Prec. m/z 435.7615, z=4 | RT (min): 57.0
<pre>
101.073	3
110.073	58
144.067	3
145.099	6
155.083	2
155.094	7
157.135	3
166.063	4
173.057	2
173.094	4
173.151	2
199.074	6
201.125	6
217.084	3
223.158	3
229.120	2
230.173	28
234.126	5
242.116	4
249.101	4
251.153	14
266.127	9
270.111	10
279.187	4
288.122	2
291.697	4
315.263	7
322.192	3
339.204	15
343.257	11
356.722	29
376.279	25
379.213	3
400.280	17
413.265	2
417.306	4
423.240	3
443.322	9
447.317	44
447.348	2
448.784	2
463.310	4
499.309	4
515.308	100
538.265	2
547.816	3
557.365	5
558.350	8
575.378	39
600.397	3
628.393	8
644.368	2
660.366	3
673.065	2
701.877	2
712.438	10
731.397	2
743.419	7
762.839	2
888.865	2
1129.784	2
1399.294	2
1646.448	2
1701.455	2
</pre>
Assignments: 376.279 -> y1 +K(tmt), 447.317 -> y2 +A, 575.378 -> y3 +Q, 712.438 -> y4 +H, 356.722 -> y4++, 413.265 -> y5++ +L, 448.784 -> y6++ +A, 499.309 -> y7++ +T, 343.257 -> b1 +(tmt)-L, 400.280 -> b2 +G, 515.308 -> b3 +D, 628.393 -> b4 +L, 743.419 -> b5 +D, 557.365 -> y3-H2O, 558.350 -> y3-NH3, 547.816 -> y8-H2O++, 315.263 -> a1, 600.397 -> a4, 145.099 -> internal-TA-CO, 155.083 -> internal-TA-H2O, 173.057 -> internal-GD, 173.094 -> internal-TA, 199.074 -> internal-DT-H2O, 201.125 -> internal-DL-CO, 217.084 -> internal-DT, 223.158 -> internal-LH-CO, 229.120 -> internal-DL, 251.153 -> internal-LH, 266.127 -> internal-HQ, 270.111 -> internal-DTA-H2O, 288.122 -> internal-DTA, 322.192 -> internal-ALH, 379.213 -> internal-LHQ, 423.240 -> internal-TALH, 101.073 -> immonium Q, 110.073 -> immonium H, 230.173 -> intact tag
Rank 1: (tmt)-LGDLDTALHQAK(tmt) 99%
Mods: a TMT 6/10/11-plex tag on the N-terminus and a TMT 6/10/11-plex tag on K12 | Formula: C71[13C]8H132N18[15N]2O23 | Monoisotopic mass: 1738.9983 Da | Precursor mass error: +10.7 ppm | Matched intensity: 83% | Protein match: Keratin, type II cytoskeletal 79 (Krt79, Q8VED5) | Neutral mass: 1739.017 Da

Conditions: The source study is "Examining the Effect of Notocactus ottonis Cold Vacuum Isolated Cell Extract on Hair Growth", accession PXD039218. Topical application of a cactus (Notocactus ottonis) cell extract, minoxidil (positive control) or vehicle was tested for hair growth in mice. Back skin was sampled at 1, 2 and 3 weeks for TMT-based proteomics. Conditions of this sample: organism: Mus musculus; material: skin; treatment: vehicle (propylene glycol, ethanol, water); time: 1 week; fraction: 4. Proteins were cut into peptides with trypsin. Fragmentation by HCD; spectra measured on Q Exactive.